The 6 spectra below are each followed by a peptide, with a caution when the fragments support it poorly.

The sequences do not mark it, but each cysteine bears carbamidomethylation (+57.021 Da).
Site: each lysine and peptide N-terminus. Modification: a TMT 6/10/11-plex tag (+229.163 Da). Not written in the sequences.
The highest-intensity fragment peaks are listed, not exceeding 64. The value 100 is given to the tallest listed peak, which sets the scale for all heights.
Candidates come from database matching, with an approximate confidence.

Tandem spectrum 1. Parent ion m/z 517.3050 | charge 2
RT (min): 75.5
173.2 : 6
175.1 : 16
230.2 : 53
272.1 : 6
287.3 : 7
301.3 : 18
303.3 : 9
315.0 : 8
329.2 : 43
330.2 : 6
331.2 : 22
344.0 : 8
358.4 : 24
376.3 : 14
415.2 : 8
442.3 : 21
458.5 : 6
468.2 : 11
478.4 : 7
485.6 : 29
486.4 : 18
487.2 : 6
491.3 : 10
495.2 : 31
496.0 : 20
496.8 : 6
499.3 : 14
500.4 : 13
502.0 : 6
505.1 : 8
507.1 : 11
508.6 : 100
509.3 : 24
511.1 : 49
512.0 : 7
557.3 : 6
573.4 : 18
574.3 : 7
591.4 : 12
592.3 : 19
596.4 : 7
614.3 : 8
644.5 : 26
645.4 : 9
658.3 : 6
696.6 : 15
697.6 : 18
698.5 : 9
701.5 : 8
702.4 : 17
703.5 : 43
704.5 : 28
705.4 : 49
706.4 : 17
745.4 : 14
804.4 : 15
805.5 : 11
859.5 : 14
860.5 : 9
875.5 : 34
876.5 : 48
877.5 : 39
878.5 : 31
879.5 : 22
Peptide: VIMATNR, tentative, 40% or VLMATNR, tentative, 40%
Observed mass: 1032.595 Da
Labelled peaks for the first candidate:
y1: 175.1
y2-NH3: 272.1
a1: 301.3
b1: 329.2
b2: 442.3
precursor-H2O++: 508.6
b3: 573.4
y5: 592.3
b4: 644.5
b4 isotope: 645.4
y6: 705.4
y6 isotope: 706.4
b5: 745.4
b6: 859.5
b6 isotope: 860.5

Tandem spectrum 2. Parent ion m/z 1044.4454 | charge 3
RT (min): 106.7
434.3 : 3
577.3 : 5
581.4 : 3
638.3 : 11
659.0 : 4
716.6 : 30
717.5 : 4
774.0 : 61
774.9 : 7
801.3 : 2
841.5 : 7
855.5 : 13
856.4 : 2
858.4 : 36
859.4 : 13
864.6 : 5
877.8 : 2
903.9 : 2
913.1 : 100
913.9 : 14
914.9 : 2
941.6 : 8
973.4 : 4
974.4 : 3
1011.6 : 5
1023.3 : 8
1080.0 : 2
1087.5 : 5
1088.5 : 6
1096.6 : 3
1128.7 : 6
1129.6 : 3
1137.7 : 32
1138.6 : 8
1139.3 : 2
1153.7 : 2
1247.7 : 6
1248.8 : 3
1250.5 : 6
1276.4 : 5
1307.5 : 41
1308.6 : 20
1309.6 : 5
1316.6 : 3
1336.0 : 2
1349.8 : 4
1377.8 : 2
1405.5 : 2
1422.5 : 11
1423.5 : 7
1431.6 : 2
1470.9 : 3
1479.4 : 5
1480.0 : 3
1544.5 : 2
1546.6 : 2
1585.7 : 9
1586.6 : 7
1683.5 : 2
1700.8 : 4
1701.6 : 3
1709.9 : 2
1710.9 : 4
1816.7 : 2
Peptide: unidentified
Observed mass: 3130.314 Da

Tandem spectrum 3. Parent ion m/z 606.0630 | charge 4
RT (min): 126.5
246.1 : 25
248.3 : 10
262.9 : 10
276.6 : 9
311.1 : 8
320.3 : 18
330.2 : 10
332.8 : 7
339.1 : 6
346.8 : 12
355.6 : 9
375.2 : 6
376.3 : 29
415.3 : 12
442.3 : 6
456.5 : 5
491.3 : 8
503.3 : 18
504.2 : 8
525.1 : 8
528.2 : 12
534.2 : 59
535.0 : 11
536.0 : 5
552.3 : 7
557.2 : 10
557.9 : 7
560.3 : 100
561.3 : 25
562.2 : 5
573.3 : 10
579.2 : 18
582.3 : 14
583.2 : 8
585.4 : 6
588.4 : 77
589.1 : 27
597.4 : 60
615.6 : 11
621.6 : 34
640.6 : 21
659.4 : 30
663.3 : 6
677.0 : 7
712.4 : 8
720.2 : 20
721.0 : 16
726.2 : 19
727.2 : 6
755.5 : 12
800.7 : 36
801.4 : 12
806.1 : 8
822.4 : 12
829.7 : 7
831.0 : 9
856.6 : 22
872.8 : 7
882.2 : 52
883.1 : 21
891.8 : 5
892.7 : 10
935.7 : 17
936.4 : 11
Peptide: unknown
Observed mass: 2420.223 Da

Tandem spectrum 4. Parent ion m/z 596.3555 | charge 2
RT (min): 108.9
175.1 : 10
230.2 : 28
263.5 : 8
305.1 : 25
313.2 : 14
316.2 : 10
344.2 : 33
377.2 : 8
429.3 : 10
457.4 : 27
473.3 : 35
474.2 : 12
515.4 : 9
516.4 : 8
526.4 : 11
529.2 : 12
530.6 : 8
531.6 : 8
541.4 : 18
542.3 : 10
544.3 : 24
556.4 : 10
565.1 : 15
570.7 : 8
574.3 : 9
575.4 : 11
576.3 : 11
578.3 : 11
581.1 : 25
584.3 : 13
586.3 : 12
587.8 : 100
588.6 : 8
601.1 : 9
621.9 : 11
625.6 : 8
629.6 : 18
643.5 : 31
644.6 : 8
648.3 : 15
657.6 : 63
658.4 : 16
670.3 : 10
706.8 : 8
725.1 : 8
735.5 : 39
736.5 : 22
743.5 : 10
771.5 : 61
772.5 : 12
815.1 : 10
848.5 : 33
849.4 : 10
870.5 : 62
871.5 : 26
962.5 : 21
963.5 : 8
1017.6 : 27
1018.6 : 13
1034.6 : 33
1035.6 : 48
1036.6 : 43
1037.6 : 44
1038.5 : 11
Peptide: none found
Observed mass: 1190.696 Da

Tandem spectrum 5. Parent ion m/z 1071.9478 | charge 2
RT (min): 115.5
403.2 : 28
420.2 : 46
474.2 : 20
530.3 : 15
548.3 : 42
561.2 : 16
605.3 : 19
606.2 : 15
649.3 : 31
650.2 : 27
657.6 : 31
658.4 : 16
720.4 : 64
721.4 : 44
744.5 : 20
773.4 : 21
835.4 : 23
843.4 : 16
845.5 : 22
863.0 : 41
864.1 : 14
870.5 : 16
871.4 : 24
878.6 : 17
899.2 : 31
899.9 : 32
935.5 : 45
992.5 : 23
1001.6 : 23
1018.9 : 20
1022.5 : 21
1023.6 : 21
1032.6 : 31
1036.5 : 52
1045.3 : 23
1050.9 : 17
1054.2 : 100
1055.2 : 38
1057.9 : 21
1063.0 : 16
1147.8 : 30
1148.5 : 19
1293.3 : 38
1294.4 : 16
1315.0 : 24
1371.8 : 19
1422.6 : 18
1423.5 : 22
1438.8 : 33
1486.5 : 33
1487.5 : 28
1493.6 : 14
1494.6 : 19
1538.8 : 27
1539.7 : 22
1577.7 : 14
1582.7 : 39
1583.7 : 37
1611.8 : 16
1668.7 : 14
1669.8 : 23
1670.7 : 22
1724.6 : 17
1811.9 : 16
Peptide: unknown
Observed mass: 2141.881 Da

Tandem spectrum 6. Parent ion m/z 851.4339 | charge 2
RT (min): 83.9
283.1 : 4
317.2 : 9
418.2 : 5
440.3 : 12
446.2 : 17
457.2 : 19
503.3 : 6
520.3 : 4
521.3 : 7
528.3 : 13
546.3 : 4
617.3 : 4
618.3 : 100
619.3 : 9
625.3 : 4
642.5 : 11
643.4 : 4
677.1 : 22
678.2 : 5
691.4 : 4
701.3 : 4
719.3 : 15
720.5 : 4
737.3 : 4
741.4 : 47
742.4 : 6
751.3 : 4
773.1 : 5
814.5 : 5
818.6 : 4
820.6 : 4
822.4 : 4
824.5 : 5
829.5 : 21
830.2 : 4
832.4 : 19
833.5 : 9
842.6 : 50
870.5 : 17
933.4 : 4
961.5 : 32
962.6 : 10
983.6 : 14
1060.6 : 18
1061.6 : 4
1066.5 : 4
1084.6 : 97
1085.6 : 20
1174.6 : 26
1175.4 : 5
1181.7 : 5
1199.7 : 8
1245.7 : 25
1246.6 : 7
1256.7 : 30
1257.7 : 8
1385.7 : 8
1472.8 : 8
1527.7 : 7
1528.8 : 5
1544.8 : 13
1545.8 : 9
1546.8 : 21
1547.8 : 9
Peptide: not identified
Observed mass: 1700.853 Da

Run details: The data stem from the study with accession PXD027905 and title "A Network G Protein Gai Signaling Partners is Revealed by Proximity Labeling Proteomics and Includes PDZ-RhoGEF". The biological source of the sample is Homo sapiens. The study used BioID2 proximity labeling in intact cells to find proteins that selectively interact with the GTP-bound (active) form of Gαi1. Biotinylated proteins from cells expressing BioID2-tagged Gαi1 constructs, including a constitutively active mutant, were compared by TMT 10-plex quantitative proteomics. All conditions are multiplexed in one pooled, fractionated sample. Digestion of the proteins employed trypsin. The instrument was Orbitrap Fusion, and the fragmentation method was CID. Fragment masses are of low resolution, good to about 0.5 m/z.